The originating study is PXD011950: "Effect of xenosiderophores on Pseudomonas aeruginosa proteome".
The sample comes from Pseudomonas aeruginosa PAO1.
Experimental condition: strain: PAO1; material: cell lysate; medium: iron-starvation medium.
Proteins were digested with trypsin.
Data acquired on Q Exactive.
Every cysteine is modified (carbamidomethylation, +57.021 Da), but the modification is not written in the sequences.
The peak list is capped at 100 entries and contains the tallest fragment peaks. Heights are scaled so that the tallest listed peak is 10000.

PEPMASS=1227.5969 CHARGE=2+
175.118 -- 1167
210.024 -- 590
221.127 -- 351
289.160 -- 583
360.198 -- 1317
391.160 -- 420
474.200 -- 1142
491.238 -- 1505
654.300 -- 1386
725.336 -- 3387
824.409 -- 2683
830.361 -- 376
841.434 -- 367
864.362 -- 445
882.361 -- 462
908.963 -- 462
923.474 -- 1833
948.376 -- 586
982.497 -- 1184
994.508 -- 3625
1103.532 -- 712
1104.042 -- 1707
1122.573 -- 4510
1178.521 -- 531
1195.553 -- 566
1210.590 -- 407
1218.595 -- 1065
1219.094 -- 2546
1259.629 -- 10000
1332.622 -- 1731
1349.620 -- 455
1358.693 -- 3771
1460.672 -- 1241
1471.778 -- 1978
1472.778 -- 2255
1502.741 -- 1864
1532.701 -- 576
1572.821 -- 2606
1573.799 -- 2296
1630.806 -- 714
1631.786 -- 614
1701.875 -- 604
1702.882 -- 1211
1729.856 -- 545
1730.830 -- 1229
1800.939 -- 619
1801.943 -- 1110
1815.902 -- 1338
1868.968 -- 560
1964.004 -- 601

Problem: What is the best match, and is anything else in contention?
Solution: TFGGEFNETLVHQAVVAYMAGGR (almost certain)

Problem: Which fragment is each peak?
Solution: 1259.629 = y12 | 1122.573 = y11 | 1358.693 = y13 | 994.508 = y10 | 725.336 = y7 | 824.409 = y8 | 1572.821 = y15 | 1219.094 = prec-17^2+ | 1472.778 = y14 M+1 | 1471.778 = y14 | 923.474 = y9 | 1332.622 = b12 | 1104.042 = y21^2+ M+1 | 491.238 = y5 | 654.300 = y6 | 1815.902 = y17 | 360.198 = y4 | 1460.672 = b13 | 1702.882 = y16 M+1 | 982.497 = b18^2+ | 175.118 = y1 | 474.200 = b5-18 | 1218.595 = prec-18^2+ | 1630.806 = b15 | 1103.532 = y21^2+ | 1701.875 = y16 | 289.160 = y3 | 1195.553 = b11 | 1729.856 = b16 | 1178.521 = b11-17 | 882.361 = b8 | 864.362 = b8-18 | 391.160 = internal EFN | 221.127 = a2